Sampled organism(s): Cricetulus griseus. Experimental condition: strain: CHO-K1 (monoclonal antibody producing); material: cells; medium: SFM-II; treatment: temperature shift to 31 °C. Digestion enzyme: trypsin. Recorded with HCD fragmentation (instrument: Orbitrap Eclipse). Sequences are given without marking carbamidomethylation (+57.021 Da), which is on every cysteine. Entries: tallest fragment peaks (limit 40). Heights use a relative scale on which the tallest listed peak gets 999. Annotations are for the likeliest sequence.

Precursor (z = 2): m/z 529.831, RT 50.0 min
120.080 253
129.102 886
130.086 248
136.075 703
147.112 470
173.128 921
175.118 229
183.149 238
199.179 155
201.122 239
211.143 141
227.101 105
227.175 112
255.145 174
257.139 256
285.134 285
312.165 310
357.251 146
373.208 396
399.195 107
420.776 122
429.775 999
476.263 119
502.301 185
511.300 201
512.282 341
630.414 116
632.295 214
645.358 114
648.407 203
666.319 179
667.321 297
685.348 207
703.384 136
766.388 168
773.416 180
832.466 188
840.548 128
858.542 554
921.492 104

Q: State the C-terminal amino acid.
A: Lysine [K].

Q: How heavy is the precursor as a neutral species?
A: 1057.647 Da. Working: subtract the proton mass 1.00728 from the m/z, then multiply by 2.

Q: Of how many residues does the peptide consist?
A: Residues: 9.

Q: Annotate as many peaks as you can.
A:
429.775,y7++
173.128,a2+
129.102,y1-H2O+
136.075,imm Y
858.542,y7+
147.112,y1+
130.086,y1-NH3+
201.122,b2+
183.149,internal PI-CO
648.407,y5+
502.301,y4-H2O+
357.251,y3+
211.143,internal PI

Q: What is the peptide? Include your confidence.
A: TVPIKYPLK
Certainty: almost certain
Could also be: none in contention

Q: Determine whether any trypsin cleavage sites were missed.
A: 1; cleavage was missed after K5.

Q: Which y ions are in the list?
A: y1, y3, y5 and y7.

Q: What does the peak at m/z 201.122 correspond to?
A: Ion: b2+. m/z: 201.122. Corresponds to the first 2 residues (TV), charge 1+.